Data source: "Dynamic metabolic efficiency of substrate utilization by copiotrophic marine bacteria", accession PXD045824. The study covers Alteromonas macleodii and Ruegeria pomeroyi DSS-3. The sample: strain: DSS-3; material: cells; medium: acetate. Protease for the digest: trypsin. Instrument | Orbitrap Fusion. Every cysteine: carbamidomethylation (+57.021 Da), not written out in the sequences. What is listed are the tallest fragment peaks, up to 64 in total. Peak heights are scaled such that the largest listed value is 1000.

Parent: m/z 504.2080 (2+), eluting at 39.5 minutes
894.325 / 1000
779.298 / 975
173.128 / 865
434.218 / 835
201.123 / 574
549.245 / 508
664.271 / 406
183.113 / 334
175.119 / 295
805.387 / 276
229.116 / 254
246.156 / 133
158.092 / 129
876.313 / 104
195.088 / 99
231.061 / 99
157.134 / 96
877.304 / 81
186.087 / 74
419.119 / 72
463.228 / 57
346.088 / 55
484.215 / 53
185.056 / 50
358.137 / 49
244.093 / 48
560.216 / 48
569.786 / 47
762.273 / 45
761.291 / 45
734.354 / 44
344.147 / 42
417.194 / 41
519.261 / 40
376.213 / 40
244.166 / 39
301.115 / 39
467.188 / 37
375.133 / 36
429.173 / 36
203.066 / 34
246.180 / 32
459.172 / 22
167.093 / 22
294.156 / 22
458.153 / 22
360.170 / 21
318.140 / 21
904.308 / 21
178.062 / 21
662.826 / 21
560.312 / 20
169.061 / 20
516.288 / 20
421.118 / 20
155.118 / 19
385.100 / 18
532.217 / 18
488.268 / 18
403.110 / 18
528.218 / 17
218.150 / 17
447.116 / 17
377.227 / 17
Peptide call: LDDDDGMAR, probability 99%
Mods: none; Theoretical neutral mass: 1006.4026 Da; Matched intensity: 67%; Cleavages seen: 7 of 8; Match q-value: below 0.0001; From protein: Rhamnosyl transferase (SPO3503, Q5LMR0); Protein positions: 122-130; Protein's organism: Ruegeria pomeroyi
Fragment ions:
894.325 / 1000 [y8]
779.298 / 975 [y7]
173.128 / 865 [n/a]
434.218 / 835 [y4]
201.123 / 574 [a2]
549.245 / 508 [y5]
664.271 / 406 [y6]
183.113 / 334 [n/a]
175.119 / 295 [y1]
805.387 / 276 [n/a]
229.116 / 254 [b2]
246.156 / 133 [y2]
158.092 / 129 [y1-NH3]
876.313 / 104 [y8-H2O]
195.088 / 99 [n/a]
231.061 / 99 [internal-DD]
157.134 / 96 [n/a]
877.304 / 81 [y8-NH3]
186.087 / 74 [n/a]
419.119 / 72 [n/a]
463.228 / 57 [n/a]
346.088 / 55 [internal-DDD]
484.215 / 53 [n/a]
185.056 / 50 [n/a]
358.137 / 49 [n/a]
244.093 / 48 [n/a]
560.216 / 48 [n/a]
569.786 / 47 [n/a]
762.273 / 45 [n/a]
761.291 / 45 [y7-H2O]
734.354 / 44 [n/a]
344.147 / 42 [b3]
417.194 / 41 [y4-NH3]
519.261 / 40 [n/a]
376.213 / 40 [n/a]
244.166 / 39 [n/a]
301.115 / 39 [n/a]
467.188 / 37 [n/a]
375.133 / 36 [internal-DGMA]
429.173 / 36 [n/a]
203.066 / 34 [internal-DD-CO]
246.180 / 32 [n/a]
459.172 / 22 [b4]
167.093 / 22 [n/a]
294.156 / 22 [n/a]
458.153 / 22 [n/a]
360.170 / 21 [y3-NH3]
318.140 / 21 [n/a]
904.308 / 21 [n/a]
178.062 / 21 [n/a]
662.826 / 21 [n/a]
560.312 / 20 [n/a]
169.061 / 20 [n/a]
516.288 / 20 [n/a]
421.118 / 20 [n/a]
155.118 / 19 [n/a]
385.100 / 18 [n/a]
532.217 / 18 [y5-NH3]
488.268 / 18 [n/a]
403.110 / 18 [internal-DDDG]
528.218 / 17 [n/a]
218.150 / 17 [n/a]
447.116 / 17 [n/a]
377.227 / 17 [n/a]